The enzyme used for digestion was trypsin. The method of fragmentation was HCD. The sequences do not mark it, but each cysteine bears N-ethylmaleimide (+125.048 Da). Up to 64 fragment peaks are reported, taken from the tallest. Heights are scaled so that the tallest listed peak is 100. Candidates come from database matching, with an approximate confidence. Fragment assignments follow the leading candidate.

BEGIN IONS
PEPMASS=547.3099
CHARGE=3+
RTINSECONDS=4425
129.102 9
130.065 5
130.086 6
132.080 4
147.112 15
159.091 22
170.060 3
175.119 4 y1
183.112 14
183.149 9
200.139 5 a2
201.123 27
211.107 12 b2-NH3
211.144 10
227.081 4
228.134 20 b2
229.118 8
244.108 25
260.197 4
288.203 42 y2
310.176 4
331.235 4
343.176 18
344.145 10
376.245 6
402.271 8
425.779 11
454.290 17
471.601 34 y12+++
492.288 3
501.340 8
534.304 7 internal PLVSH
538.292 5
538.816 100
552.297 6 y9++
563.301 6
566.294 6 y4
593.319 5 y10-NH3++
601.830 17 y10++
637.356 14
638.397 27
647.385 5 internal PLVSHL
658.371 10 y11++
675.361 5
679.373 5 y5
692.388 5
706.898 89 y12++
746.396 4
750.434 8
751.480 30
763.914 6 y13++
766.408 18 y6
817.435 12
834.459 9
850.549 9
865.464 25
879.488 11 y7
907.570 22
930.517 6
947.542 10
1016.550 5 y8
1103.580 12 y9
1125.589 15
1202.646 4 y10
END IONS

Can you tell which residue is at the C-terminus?
Arginine, symbol R.

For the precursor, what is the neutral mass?
Evaluating 3 × (m/z − 1.00728) gives 1638.908 Da.

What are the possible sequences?
LNPLVSHLSLYDIR (99%)